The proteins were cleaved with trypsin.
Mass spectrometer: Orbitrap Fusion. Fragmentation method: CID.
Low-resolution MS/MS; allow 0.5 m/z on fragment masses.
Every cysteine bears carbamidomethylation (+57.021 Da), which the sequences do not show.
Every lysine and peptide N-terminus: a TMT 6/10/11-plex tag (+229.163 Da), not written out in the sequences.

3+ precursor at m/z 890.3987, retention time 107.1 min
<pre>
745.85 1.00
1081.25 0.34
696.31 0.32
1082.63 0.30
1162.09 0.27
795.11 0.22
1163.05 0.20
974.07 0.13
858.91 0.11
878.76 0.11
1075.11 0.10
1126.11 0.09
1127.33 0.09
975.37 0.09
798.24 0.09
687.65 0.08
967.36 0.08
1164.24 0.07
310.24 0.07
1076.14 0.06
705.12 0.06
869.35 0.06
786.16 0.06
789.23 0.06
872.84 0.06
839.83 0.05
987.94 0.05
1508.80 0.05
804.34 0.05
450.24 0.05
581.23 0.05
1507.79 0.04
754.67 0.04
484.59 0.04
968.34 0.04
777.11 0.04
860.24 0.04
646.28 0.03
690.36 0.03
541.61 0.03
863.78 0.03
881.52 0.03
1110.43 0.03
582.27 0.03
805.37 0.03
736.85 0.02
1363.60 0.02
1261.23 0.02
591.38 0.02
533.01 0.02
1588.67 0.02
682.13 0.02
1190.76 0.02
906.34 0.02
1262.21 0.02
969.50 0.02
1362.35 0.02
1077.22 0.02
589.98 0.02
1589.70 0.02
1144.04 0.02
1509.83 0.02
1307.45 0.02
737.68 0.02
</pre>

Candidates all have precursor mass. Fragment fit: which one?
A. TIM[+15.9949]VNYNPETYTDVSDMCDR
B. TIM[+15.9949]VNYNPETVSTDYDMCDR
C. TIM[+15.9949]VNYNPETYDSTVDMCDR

Option: B; peptide: TIM[+15.9949]VNYNPETVSTDYDMCDR.

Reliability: 99%
Identified fragments: b4 (690.36) | y5 or b10-H2O²⁺ (696.31) | y12²⁺ (745.85) | y13²⁺ (795.11) | b12²⁺ (798.24) | b5 (804.34) | b5 isotope (805.37) | y6 (858.91) | b6 (967.36) | b6 isotope (968.34) | y7 (974.07) | y8 (1075.11) | y8 isotope (1076.14) | b7 (1081.25) | b17²⁺ (1110.43) | y9 (1162.09) | y9 isotope (1163.05) | y10 (1261.23) | y10 isotope (1262.21) | b9 (1307.45) | y11 (1362.35)